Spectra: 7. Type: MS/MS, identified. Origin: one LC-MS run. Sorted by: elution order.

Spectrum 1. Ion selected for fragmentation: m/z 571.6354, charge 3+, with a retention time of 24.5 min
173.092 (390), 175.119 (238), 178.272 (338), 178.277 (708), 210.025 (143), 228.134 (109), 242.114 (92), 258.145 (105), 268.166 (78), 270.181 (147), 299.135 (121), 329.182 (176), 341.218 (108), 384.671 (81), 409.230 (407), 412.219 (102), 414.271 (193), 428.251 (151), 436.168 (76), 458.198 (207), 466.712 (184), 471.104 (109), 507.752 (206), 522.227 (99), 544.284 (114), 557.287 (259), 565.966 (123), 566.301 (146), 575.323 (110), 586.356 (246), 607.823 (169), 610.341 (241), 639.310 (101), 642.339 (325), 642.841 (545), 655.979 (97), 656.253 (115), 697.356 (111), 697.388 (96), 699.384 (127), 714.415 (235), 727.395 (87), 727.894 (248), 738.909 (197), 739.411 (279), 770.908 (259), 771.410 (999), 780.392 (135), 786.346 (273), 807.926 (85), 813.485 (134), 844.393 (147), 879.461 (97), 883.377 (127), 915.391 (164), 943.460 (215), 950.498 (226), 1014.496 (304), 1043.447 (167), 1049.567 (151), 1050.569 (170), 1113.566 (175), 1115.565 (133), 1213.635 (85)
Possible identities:
* TASGIAVVAVM[Oxidation]C[Carbamidomethyl]KPHR: almost certain
Intensity explained: 46%
Protein's organism: Saccharomyces cerevisiae
Ions assigned:
m/z 175.12: y1
m/z 409.23: y3
m/z 697.36: y5
m/z 844.39: y6
m/z 943.46: y7
m/z 1014.50: y8
m/z 507.75: y8++
m/z 1113.57: y9
m/z 557.29: y9++
m/z 642.34: y11++
m/z 727.40: y13++
m/z 770.91: y14++
m/z 173.09: b2
m/z 780.39: y6-CH4SO
m/z 879.46: y7-CH4SO
m/z 950.50: y8-CH4SO
m/z 1049.57: y9-CH4SO
m/z 610.34: y11-CH4SO++
m/z 738.91: y14-CH4SO++
m/z 242.11: b3-H2O
m/z 299.14: b4-H2O
m/z 412.22: b5-H2O
m/z 565.97: p-NH3+++
m/z 258.15: SGI internal
m/z 270.18: AVV internal
m/z 329.18: ASGI internal
m/z 341.22: GIAV internal
m/z 436.17: M[Oxidation]C[Carbamidomethyl]K internal
m/z 566.30: p-NH3+++ isotope
m/z 739.41: y14-CH4SO++ isotope
m/z 1050.57: y9-CH4SO isotope

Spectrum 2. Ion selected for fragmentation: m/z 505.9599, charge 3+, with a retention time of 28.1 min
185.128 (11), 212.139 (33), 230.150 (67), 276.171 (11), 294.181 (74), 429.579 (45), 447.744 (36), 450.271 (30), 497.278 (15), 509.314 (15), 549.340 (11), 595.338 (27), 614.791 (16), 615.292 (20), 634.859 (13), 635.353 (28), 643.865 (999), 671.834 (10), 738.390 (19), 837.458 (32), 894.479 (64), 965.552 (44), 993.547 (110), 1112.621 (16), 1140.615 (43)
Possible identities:
* TKPGDRVNVVGVFK: highly likely
Intensity explained: 76%
Protein's organism: Saccharomyces cerevisiae
Ions assigned:
m/z 294.18: y2
m/z 450.27: y4
m/z 549.34: y5
m/z 509.31: y9++
m/z 595.34: y11++
m/z 643.87: y12++
m/z 429.58: y12+++
m/z 230.15: b2
m/z 276.17: y2-H2O
m/z 634.86: y12-H2O++
m/z 635.35: y12-NH3++
m/z 212.14: b2-H2O

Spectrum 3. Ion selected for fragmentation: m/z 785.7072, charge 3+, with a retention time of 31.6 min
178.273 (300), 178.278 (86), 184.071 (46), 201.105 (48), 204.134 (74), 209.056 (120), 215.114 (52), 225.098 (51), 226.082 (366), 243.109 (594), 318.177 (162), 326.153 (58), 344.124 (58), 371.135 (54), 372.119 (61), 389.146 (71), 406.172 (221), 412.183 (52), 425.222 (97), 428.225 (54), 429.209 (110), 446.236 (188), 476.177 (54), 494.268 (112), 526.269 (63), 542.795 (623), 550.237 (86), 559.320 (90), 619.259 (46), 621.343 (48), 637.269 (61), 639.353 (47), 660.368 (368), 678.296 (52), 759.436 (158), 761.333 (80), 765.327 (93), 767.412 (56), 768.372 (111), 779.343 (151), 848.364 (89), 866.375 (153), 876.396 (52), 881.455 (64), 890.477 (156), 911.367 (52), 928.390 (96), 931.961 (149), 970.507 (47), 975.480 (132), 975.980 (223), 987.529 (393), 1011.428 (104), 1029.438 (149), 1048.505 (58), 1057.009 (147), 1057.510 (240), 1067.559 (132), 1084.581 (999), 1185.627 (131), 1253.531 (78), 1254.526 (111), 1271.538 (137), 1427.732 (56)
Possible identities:
* NQYSPNSHNQTPPMVTIQNGK: almost certain
Intensity explained: 77%
Protein's organism: Saccharomyces cerevisiae
Ions assigned:
m/z 204.13: y2
m/z 318.18: y3
m/z 446.24: y4
m/z 559.32: y5
m/z 660.37: y6
m/z 759.44: y7
m/z 890.48: y8
m/z 987.53: y9
m/z 494.27: y9++
m/z 1084.58: y10
m/z 542.80: y10++
m/z 1185.63: y11
m/z 1427.73: y13
m/z 931.96: y17++
m/z 975.48: y18++
m/z 1057.01: y19++
m/z 243.11: b2
m/z 406.17: b3
m/z 928.39: b8
m/z 1271.54: b11
m/z 428.23: y4-H2O
m/z 429.21: y4-NH3
m/z 970.51: y9-NH3
m/z 1067.56: y10-NH3
m/z 1048.51: y19-NH3++
m/z 225.10: b2-H2O
m/z 226.08: b2-NH3
m/z 389.15: b3-NH3
m/z 476.18: b4-NH3
m/z 911.37: b8-NH3
m/z 1253.53: b11-H2O
m/z 215.11: a2
m/z 326.15: PPM internal
m/z 425.22: PPMV internal
m/z 526.27: PPMVT internal
m/z 550.24: PNSHN internal
m/z 639.35: PPMVTI internal
m/z 678.30: PNSHNQ internal
m/z 975.98: y18++ isotope
m/z 1057.51: y19++ isotope
m/z 1254.53: b11-H2O isotope

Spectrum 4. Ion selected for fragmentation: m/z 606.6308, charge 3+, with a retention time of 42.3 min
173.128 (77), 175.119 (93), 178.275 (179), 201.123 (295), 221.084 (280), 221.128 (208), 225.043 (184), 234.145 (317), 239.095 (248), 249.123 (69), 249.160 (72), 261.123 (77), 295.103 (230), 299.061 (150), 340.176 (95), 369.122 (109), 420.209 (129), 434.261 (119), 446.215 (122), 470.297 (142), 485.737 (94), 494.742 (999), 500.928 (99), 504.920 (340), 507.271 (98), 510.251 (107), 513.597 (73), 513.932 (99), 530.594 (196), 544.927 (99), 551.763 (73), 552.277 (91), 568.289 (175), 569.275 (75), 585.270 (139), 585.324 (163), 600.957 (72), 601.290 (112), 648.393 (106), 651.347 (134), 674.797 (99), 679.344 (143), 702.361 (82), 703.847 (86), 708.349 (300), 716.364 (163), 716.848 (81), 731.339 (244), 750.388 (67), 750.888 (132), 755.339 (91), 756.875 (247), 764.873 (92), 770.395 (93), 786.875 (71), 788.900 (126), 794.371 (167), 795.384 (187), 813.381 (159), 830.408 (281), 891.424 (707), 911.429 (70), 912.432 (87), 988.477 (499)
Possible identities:
* DLKLDMNPPDMKGESK: almost certain
Intensity explained: 53%
Protein's organism: Saccharomyces cerevisiae
Ions assigned:
m/z 234.15: y2
m/z 420.21: y4
m/z 679.34: y6
m/z 340.18: y6++
m/z 794.37: y7
m/z 891.42: y8
m/z 446.22: y8++
m/z 988.48: y9
m/z 494.74: y9++
m/z 551.76: y10++
m/z 674.80: y12++
m/z 731.34: y13++
m/z 795.38: y14++
m/z 530.59: y14+++
m/z 568.29: y15+++
m/z 470.30: b4
m/z 585.32: b5
m/z 716.36: b6
m/z 830.41: b7
m/z 485.74: y9-H2O++
m/z 786.88: y14-NH3++
m/z 813.38: b7-NH3
m/z 201.12: a2
m/z 600.96: p-NH3+++
m/z 569.28: PPDMK internal
m/z 601.29: p-NH3+++ isotope
Apparently also in the isolation window: TAIHEVMEQQTISISK/3 at m/z 605.65, with y4 434.26, b5 552.28, y6 648.39, b6 651.35, b8 911.43

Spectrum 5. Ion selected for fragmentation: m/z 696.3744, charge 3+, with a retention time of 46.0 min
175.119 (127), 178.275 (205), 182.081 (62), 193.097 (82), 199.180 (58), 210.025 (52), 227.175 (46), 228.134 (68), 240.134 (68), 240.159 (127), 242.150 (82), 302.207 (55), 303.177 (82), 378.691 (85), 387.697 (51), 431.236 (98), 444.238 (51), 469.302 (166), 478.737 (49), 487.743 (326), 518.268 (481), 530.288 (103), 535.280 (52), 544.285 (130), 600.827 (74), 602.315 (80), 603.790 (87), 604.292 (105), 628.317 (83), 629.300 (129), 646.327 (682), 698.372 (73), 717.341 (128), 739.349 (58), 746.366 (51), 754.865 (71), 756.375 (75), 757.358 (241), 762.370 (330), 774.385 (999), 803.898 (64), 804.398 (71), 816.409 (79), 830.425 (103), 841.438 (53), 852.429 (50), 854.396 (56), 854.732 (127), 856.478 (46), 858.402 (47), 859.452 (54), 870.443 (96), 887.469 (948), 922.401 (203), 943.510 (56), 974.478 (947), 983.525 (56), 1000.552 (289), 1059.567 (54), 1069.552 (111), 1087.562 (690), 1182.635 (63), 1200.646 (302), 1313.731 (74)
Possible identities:
* ASVSKEGSIDIIIQQSQQR: almost certain
Intensity explained: 75%
Protein's organism: Saccharomyces cerevisiae
Ions assigned:
m/z 175.12: y1
m/z 303.18: y2
m/z 431.24: y3
m/z 518.27: y4
m/z 646.33: y5
m/z 774.39: y6
m/z 387.70: y6++
m/z 887.47: y7
m/z 444.24: y7++
m/z 1000.55: y8
m/z 602.32: b6
m/z 746.37: b8
m/z 859.45: b9
m/z 974.48: b10
m/z 487.74: b10++
m/z 1087.56: b11
m/z 544.29: b11++
m/z 1200.65: b12
m/z 600.83: b12++
m/z 1313.73: b13
m/z 628.32: y5-H2O
m/z 629.30: y5-NH3
m/z 756.38: y6-H2O
m/z 757.36: y6-NH3
m/z 378.69: y6-H2O++
m/z 870.44: y7-NH3
m/z 983.53: y8-NH3
m/z 240.13: b3-H2O
m/z 228.13: b5-H2O++
m/z 841.44: b9-H2O
m/z 478.74: b10-H2O++
m/z 1069.55: b11-H2O
m/z 535.28: b11-H2O++
m/z 1182.64: b12-H2O
m/z 1059.57: a11
m/z 199.18: II-CO internal
m/z 227.18: II internal
m/z 242.15: IQ internal

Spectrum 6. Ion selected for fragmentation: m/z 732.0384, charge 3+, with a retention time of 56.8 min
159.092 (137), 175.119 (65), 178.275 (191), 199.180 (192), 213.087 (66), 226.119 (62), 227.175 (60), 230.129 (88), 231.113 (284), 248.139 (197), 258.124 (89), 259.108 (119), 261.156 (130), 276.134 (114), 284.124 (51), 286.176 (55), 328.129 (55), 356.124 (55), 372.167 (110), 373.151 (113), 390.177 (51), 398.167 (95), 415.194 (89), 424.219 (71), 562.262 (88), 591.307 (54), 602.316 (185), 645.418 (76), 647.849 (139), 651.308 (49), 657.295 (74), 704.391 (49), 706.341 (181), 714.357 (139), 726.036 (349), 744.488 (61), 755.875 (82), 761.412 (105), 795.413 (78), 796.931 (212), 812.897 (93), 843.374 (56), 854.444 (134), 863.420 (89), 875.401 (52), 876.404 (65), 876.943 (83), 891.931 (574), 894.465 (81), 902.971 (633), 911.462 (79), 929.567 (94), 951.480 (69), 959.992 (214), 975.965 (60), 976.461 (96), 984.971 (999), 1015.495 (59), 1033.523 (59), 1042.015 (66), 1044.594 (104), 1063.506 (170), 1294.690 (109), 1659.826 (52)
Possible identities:
* QFNPDANILNRPLNYYNK: almost certain
Intensity explained: 49%
Protein's organism: Saccharomyces cerevisiae
Ions assigned:
m/z 261.16: y2
m/z 424.22: y3
m/z 911.46: y7
m/z 591.31: y9++
m/z 1294.69: y10
m/z 647.85: y10++
m/z 704.39: y11++
m/z 761.41: y12++
m/z 796.93: y13++
m/z 854.44: y14++
m/z 902.97: y15++
m/z 602.32: y15+++
m/z 959.99: y16++
m/z 1033.52: y17++
m/z 276.13: b2
m/z 390.18: b3
m/z 894.47: y15-NH3++
m/z 951.48: y16-NH3++
m/z 258.12: b2-H2O
m/z 259.11: b2-NH3
m/z 372.17: b3-H2O
m/z 373.15: b3-NH3
m/z 795.41: b14-H2O++
m/z 876.94: b15-H2O++
m/z 1015.50: b17-H2O++
m/z 248.14: a2
m/z 726.04: p-H2O+++
m/z 199.18: IL-CO internal
m/z 213.09: PD internal
m/z 227.18: IL internal
m/z 284.12: PDA internal
m/z 398.17: NPDA internal

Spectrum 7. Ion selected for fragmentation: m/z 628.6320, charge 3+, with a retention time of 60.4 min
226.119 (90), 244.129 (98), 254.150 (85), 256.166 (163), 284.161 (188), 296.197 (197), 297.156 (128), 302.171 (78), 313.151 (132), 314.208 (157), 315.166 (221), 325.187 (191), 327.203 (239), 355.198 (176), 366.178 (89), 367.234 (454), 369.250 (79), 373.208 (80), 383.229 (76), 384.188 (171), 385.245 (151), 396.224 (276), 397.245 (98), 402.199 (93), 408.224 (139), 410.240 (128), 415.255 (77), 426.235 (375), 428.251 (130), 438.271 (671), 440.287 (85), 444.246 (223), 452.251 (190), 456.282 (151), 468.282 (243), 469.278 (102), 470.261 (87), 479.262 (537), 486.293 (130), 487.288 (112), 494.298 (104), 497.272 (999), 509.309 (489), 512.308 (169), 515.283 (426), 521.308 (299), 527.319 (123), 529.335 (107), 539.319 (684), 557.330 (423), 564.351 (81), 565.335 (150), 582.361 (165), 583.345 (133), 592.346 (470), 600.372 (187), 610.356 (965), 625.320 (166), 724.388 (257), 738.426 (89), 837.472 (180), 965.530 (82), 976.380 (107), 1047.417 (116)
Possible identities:
* FHEFDDQGALVDYSLK: highly likely
Intensity explained: 6%
Protein's organism: Saccharomyces cerevisiae
Ions assigned:
m/z 625.32: y5
m/z 724.39: y6
m/z 837.47: y7
m/z 965.53: y9
m/z 976.38: b8
m/z 1047.42: b9

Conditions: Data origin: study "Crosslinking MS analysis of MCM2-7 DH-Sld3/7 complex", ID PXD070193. Sample species: Saccharomyces cerevisiae. Conditions of this sample: run type: fraction series; material: purified MCM2-7 double hexamer-Sld3/Sld7 protein complex; treatment: BS3 crosslinking; dose: 5 mM BS3; extract: tryptic peptides, size exclusion enriched crosslinked peptides; fraction: SEC fraction 10. The digesting enzyme was trypsin. The instrument was Orbitrap Fusion Lumos.